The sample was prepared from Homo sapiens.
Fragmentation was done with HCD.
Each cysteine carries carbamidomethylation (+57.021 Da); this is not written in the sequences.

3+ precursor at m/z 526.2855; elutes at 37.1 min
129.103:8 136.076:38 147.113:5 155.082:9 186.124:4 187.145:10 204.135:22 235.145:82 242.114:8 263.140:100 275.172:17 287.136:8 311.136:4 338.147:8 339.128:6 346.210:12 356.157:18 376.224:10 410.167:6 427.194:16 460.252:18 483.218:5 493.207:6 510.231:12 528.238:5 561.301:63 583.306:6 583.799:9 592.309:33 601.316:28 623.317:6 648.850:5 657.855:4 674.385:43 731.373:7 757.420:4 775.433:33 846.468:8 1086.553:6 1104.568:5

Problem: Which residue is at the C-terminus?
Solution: K, lysine.

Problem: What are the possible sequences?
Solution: VYIPGSNATLTNAAGK
Estimated confidence: high

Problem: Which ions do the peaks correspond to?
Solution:
  147.113 y1
  204.135 y2
  275.172 y3
  346.210 y4
  460.252 y5
  561.301 y6
  674.385 y7
  775.433 y8
  846.468 y9
  1104.568 y12
  601.316 y13++
  657.855 y14++
  263.140 b2
  376.224 b3
  731.373 b7
  129.103 y1-H2O
  186.124 y2-H2O
  757.420 y8-H2O
  1086.553 y12-H2O
  592.309 y13-H2O++
  648.850 y14-H2O++
  235.145 a2
  155.082 int. PG
  242.114 int. PGS
  287.136 int. NAT
  356.157 int. PGSN
  427.194 int. PGSNA
  136.076 Imm-Y

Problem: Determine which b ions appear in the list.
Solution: b2, b3 and b7.

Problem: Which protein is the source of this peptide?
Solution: Protocadherin gamma-A1 (PCDHGA1, Q9Y5H4), residues 894 to 909; number of other genes with the same peptide: 21.

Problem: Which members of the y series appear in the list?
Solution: y1, y2, y3, y4, y5, y6, y7, y8, y9, y12, y13 and y14.